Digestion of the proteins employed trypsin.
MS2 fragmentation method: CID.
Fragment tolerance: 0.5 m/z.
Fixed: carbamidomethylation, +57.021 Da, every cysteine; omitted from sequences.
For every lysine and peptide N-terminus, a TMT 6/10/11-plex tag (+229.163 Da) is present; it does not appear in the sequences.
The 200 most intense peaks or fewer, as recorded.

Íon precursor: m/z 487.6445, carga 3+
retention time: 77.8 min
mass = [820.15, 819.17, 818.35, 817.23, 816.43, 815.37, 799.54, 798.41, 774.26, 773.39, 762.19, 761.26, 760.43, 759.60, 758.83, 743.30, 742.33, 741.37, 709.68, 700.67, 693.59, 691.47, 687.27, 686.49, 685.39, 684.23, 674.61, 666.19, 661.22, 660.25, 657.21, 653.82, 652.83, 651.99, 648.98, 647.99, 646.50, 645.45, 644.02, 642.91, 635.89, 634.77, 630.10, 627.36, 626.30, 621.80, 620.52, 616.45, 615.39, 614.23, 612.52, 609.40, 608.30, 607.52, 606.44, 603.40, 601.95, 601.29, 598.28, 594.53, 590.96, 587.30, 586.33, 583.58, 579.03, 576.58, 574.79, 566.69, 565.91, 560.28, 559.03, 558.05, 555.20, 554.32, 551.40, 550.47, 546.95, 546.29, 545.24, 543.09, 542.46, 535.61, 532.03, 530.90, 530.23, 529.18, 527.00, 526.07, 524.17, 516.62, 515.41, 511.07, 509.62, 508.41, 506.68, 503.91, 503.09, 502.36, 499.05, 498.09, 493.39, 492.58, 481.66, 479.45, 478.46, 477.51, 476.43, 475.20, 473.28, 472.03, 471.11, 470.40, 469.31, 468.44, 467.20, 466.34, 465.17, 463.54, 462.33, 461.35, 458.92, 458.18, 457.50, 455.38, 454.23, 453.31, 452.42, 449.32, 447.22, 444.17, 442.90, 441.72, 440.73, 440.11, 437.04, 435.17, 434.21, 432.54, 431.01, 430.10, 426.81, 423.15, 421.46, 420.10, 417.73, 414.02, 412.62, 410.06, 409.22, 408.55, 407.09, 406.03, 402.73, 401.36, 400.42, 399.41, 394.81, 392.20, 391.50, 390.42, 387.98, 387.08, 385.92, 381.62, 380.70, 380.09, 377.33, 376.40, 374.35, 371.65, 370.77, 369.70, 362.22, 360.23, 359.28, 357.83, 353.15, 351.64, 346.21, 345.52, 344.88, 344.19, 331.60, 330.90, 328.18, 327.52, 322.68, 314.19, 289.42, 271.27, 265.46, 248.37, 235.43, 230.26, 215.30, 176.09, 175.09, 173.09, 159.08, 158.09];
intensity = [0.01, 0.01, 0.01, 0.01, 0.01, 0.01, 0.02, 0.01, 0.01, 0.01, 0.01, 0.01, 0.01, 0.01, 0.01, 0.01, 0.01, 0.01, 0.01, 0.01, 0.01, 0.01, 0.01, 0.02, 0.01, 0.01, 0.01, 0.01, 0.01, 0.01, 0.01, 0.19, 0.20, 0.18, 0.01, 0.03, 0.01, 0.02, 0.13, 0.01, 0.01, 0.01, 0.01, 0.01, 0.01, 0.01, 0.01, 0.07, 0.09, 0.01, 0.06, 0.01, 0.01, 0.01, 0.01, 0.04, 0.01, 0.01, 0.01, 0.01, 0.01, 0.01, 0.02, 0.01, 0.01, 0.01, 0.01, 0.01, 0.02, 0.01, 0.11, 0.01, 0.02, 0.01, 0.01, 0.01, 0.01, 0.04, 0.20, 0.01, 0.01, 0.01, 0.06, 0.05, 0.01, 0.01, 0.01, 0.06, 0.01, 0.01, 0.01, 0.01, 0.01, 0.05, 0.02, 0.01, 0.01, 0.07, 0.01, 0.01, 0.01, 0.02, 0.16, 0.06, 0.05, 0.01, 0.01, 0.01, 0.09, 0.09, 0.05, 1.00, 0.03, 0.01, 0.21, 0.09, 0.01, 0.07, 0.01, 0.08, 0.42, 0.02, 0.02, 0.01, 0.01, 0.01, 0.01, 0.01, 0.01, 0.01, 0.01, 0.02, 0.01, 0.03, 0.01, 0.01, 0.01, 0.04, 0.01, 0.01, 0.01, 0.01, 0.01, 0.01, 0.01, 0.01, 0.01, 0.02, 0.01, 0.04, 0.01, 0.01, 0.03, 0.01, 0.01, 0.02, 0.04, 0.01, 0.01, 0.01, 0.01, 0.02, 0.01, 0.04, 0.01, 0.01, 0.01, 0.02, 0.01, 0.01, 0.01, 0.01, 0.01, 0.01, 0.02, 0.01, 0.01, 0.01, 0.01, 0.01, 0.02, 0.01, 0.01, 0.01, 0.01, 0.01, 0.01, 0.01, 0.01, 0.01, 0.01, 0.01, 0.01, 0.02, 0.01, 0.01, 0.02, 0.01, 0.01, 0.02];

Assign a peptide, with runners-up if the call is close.
TKIDSLLGR
Match confidence: secure, 99%

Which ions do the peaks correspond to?
175.09 (y1), 458.92 (b4^2), 481.66 (p-H2O^3), 502.36 (b5^2), 545.24 (y5), 546.29 (y5 iso1), 559.03 (b6^2), 565.91 (y8^2), 615.39 (b7^2), 644.02 (b8^2)

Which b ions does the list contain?
b4, b5, b6, b7 and b8.

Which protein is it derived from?
RNA-binding Raly-like protein (Ralyl, Q8BTF8), residues 210 to 218.